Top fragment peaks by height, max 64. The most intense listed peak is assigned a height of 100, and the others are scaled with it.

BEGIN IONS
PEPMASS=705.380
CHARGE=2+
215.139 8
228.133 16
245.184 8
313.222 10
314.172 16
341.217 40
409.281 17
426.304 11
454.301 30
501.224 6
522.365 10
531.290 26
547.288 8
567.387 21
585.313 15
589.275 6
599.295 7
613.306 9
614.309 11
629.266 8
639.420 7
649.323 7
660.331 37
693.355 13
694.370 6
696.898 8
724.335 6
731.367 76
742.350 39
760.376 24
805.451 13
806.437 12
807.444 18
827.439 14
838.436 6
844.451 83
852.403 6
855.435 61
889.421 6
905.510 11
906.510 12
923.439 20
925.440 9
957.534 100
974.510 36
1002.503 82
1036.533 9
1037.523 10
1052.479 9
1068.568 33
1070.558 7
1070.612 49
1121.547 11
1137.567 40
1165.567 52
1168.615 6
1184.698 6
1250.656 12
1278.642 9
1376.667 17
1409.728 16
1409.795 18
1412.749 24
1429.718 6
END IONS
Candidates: {"LEAYQHLFYLL": "99%"}
Monoisotopic mass: 1408.7391 Da | Intensity explained: 30% | Backbone bonds with an ion: 7 of 10 | Observed mass: 1408.745 Da | Cleavage: one end was not made by the enzyme | Residues whose order the peaks leave open: L1-A3, Y4-Q5
Assigned peaks: 215.139 -> a2, 245.184 -> y2, 314.172 -> b3, 724.335 -> b6-18, 742.350 -> b6, 805.451 -> y6, 827.439 -> a7, 855.435 -> b7, 974.510 -> a8, 1002.503 -> b8, 1137.567 -> a9, 1165.567 -> b9, 1250.656 -> a10, 1278.642 -> b10

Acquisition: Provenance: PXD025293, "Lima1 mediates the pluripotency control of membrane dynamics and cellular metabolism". The origin of the sample is Mus musculus. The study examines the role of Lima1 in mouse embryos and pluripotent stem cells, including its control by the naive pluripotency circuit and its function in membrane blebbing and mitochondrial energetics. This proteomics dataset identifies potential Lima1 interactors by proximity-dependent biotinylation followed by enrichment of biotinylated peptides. Sample conditions: treatment: proximity-dependent biotinylation of Lima1 interactors; extract: anti-biotin antibody enrichment of biotinylated peptides. Protease for the digest: trypsin. Spectra were acquired on timsTOF Pro. Fragments with a clear isotope pattern were recalculated as singly charged ions.